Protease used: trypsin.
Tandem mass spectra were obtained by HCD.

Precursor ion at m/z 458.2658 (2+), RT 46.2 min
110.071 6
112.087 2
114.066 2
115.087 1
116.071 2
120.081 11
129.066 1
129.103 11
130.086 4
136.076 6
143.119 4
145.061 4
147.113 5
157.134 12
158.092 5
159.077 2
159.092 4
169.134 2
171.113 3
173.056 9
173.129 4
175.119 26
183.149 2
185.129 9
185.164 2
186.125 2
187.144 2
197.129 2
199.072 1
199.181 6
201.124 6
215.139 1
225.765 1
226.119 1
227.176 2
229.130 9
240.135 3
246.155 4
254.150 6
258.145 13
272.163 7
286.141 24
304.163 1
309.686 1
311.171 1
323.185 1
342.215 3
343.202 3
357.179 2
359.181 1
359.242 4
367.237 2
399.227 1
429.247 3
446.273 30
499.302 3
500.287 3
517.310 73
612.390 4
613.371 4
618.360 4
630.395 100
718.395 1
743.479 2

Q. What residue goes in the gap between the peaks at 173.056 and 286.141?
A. That is a gap of 113.085, so it matches leucine or isoleucine (L/I) (residue mass 113.084).

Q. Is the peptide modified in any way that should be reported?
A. No modification to report.

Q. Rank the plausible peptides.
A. DGILASLAR 0.99

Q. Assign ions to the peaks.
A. 112.09 = imm. R-NH3; 143.12 = internal-GI-CO; 145.06 = a2; 157.13 = internal-LA-CO; 158.09 = y1-NH3; 159.08 = internal-AS; 171.11 = internal-GI; 173.06 = b2; 173.13 = internal-SL-CO; 175.12 = y1; 185.13 = internal-LA; 199.18 = internal-IL-CO; 201.12 = internal-SL; 227.18 = internal-IL; 229.13 = y2-NH3; 246.16 = y2; 254.15 = internal-LAS-H2O; 258.15 = a3; 272.16 = internal-LAS; 286.14 = b3; 342.22 = y3-NH3; 359.24 = y3; 399.23 = b4; 429.25 = y4-NH3; 446.27 = y4; 499.30 = y5-H2O; 500.29 = y5-NH3; 517.31 = y5; 612.39 = y6-H2O; 613.37 = y6-NH3; 630.40 = y6; 743.48 = y7

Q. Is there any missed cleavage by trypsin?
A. Zero.

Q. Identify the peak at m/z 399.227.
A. Peak at m/z 399.227, assigned b4: the first 4 residues (DGIL), charge 1+.

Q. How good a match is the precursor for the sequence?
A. Error in ppm: -1.6 (calculated m/z 458.2665).

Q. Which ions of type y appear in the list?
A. y1, y2, y3, y4, y5, y6 and y7.